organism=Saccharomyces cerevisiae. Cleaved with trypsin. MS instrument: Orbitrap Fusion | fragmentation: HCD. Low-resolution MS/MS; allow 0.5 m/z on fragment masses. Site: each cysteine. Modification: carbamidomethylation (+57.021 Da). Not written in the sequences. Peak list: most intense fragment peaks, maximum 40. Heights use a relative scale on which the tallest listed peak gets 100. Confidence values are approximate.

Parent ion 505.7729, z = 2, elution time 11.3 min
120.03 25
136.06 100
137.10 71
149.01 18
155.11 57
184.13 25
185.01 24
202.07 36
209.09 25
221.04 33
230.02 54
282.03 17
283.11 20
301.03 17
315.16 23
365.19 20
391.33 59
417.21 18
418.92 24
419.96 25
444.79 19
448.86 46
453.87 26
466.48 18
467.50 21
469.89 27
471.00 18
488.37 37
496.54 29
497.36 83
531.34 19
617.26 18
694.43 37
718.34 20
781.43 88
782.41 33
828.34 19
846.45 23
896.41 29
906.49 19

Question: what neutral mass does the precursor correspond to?
1009.531 Da, found by subtracting 1.00728 from the m/z and multiplying the difference by 2.

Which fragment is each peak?
Y immonium 136.06, y1 155.11, a2 202.07, b2 230.02, y3 365.19, y6^2+ 391.33, y7^2+ 448.86, precursor-18^2+ 496.54, y4 531.34, y5 694.43, y6 781.43, y6 13C 782.41, y7 896.41

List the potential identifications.
NDSYR(+10.01)PIK(+8.01)
Estimated probability: 99%